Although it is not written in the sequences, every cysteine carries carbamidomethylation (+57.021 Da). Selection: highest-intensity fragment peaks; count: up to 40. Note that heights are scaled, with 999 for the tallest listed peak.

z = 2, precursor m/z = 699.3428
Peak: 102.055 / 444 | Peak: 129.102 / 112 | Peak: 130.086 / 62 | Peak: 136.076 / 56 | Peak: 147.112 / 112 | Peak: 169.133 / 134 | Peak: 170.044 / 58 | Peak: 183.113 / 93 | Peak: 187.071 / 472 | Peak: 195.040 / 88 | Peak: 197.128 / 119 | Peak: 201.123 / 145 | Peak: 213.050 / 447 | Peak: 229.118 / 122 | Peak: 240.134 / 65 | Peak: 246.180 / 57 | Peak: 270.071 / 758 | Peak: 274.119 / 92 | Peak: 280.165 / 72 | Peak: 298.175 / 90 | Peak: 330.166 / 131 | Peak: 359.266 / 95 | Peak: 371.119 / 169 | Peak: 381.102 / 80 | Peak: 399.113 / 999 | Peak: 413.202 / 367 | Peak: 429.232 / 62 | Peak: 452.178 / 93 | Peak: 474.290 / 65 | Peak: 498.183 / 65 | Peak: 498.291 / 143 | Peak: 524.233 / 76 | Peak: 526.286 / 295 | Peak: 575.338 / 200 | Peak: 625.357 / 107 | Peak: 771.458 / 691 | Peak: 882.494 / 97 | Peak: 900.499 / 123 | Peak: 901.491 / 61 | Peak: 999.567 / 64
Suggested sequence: DN(-17.03)GEVEPVTDLVK
Chance of being right: 0.75
Fragment ions:
Peak: 102.055 / 444 Imm-E | Peak: 129.102 / 112 y1-H2O | Peak: 130.086 / 62 y1-NH3 | Peak: 136.076 / 56 ? | Peak: 147.112 / 112 y1 | Peak: 169.133 / 134 int. PV-CO | Peak: 170.044 / 58 ? | Peak: 183.113 / 93 int. VT-H2O | Peak: 187.071 / 472 int. GE | Peak: 195.040 / 88 b2-H2O | Peak: 197.128 / 119 int. PV | Peak: 201.123 / 145 int. VT | Peak: 213.050 / 447 b2 | Peak: 229.118 / 122 int. EV | Peak: 240.134 / 65 ? | Peak: 246.180 / 57 y2 | Peak: 270.071 / 758 b3 | Peak: 274.119 / 92 ? | Peak: 280.165 / 72 int. PVT-H2O | Peak: 298.175 / 90 int. PVT | Peak: 330.166 / 131 int. TDL | Peak: 359.266 / 95 y3 | Peak: 371.119 / 169 a4 | Peak: 381.102 / 80 b4-H2O | Peak: 399.113 / 999 b4 | Peak: 413.202 / 367 int. PVTD | Peak: 429.232 / 62 int. VTDL | Peak: 452.178 / 93 ? | Peak: 474.290 / 65 y4 | Peak: 498.183 / 65 b5 | Peak: 498.291 / 143 ? | Peak: 524.233 / 76 ? | Peak: 526.286 / 295 int. PVTDL | Peak: 575.338 / 200 y5 | Peak: 625.357 / 107 int. PVTDLV | Peak: 771.458 / 691 y7 | Peak: 882.494 / 97 y8-H2O | Peak: 900.499 / 123 y8 | Peak: 901.491 / 61 ? | Peak: 999.567 / 64 y9

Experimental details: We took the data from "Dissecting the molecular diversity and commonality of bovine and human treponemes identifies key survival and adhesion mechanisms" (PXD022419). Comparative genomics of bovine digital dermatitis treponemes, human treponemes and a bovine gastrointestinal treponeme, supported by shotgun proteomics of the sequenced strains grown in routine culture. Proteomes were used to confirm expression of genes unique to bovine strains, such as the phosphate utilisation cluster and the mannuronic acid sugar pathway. The protein sample was treated with trypsin for digestion. Mass spectrometer used: Q Exactive.